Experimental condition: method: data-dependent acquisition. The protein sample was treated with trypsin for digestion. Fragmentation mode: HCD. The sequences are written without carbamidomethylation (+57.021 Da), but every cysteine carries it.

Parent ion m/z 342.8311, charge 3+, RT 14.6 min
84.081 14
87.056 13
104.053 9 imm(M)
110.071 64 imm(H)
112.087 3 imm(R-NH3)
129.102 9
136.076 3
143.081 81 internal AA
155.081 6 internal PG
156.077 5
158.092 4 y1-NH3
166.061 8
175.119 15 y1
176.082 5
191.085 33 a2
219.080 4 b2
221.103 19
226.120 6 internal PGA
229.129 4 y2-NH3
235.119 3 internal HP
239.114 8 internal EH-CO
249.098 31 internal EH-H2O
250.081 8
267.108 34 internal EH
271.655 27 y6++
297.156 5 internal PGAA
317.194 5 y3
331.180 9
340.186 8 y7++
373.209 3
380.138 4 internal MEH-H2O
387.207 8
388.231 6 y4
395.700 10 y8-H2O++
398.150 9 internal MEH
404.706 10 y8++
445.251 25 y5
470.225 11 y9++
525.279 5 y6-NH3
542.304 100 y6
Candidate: SMEHPGAAAR (very strong, 99%)
Elemental formula: C41H67N15O14S
Cleavages seen: 8 of 9
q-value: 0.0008
Observed mass: 1025.471 Da
Specificity: one end was not made by the enzyme
Residues whose order the peaks leave open: none